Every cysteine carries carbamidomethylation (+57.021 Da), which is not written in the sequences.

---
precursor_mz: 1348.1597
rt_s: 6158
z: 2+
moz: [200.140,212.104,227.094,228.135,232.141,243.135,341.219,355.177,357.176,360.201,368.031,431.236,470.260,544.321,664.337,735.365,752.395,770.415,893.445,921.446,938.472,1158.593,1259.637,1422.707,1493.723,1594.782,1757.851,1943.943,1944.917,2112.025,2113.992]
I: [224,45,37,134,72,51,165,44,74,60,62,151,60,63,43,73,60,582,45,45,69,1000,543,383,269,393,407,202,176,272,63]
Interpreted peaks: 200.140: a2 | 212.104: int NP | 228.135: b2 | 232.141: y2 | 243.135: int LE | 341.219: b3 | 355.177: int PAW | 357.176: int LEN | 360.201: y3 | 431.236: y4 | 470.260: b4 | 544.321: y5 | 664.337: b6-NH3 | 735.365: b7-NH3 | 752.395: b7 | 770.415: y7 | 921.446: b8-NH3 | 938.472: b8 | 1158.593: y10 | 1259.637: y11 | 1422.707: y12 | 1493.723: y13 | 1594.782: y14 | 1757.851: y15 | 1943.943: y16 | 2112.025: y18
Call: NILENPAWYTAYTPYQPEIAQGR
Posterior probability: 99%
Other candidates: none
Mods: none; Elemental formula: C124H179N31O37; Precursor error: -1.1 ppm; Cleavages seen: 16 of 22; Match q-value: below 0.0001; Protein's organism: Paracoccus denitrificans; Precursor neutral mass: 2694.305 Da

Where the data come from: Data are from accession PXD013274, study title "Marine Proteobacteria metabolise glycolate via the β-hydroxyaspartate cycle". Species sampled: Paracoccus denitrificans PD1222. Conditions of this sample: strain: PD1222; material: cells; time: mid-exponential phase; extract: SDS lysate, tryptic peptides (SP3). The digest was prepared with trypsin. These spectra were measured on Q Exactive.